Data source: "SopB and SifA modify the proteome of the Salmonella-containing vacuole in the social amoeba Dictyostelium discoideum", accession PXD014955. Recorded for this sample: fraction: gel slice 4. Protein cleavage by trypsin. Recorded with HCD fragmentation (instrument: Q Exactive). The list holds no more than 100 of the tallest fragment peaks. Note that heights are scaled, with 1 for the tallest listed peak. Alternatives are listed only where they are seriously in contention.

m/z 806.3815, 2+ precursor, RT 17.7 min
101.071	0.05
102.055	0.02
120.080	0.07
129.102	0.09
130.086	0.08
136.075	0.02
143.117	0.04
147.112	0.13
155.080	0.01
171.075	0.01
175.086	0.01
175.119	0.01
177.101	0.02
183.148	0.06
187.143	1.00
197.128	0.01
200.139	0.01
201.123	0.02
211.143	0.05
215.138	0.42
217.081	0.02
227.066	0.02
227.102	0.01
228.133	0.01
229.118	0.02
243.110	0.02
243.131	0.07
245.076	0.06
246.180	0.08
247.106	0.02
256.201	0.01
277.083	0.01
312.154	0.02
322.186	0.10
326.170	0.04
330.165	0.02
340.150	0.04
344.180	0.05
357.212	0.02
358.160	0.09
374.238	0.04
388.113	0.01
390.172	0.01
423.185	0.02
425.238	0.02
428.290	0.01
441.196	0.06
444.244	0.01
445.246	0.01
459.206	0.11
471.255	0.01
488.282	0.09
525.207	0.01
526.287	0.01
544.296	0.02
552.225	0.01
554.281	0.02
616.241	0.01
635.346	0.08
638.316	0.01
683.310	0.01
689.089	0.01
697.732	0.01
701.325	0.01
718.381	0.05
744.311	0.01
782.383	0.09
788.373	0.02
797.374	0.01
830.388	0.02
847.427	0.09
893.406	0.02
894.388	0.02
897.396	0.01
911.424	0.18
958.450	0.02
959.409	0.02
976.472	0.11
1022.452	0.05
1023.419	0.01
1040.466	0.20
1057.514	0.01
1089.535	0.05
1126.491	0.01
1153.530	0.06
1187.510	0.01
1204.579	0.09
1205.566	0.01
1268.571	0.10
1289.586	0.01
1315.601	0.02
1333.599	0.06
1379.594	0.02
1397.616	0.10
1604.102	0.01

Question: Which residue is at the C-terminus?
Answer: K, lysine.

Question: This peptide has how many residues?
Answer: Its length is 13 residues.

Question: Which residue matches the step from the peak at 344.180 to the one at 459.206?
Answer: The match is aspartate (D): gap 115.026, residue mass 115.027.

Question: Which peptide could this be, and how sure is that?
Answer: TLEDLEEM[Oxidation]FNQVK 99%

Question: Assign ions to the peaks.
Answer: 101.071 is imm Q; 102.055 is imm E; 120.080 is imm F; 129.102 is y1-H2O; 130.086 is y1-NH3; 147.112 is y1; 187.143 is a2; 197.128 is b2-H2O; 200.139 is internal-QV-CO; 201.123 is internal-DL-CO; 215.138 is b2; 217.081 is internal-ED-CO; 227.066 is internal-ED-H2O; 228.133 is internal-QV; 229.118 is internal-DL; 243.110 is internal-NQ; 243.131 is internal-LE; 245.076 is internal-ED; 246.180 is y2; 277.083 is internal-EM[Oxidation]; 326.170 is b3-H2O; 340.150 is internal-LED-H2O; 344.180 is b3; 357.212 is y3-NH3; 358.160 is internal-LED; 374.238 is y3; 441.196 is b4-H2O; 459.206 is b4; 471.255 is y4-NH3; 488.282 is y4; 554.281 is b5-H2O; 635.346 is y5; 701.325 is b6; 718.381 is y6-CH4SO; 782.383 is y6; 797.374 is p-H2O^2+; 847.427 is y7-CH4SO; 893.406 is y7-H2O; 894.388 is y7-NH3; 911.424 is y7; 959.409 is b8-H2O; 976.472 is y8-CH4SO; 1022.452 is y8-H2O; 1040.466 is y8; 1204.579 is y10-CH4SO; 1268.571 is y10; 1379.594 is y11-H2O; 1397.616 is y11

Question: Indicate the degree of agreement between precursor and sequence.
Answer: The m/z calculates to 806.3822, so the error is -0.8 ppm.

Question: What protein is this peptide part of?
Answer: Uncharacterized protein (DDB_G0290959, Q54FB1, Dictyostelium discoideum), residues 463 to 475.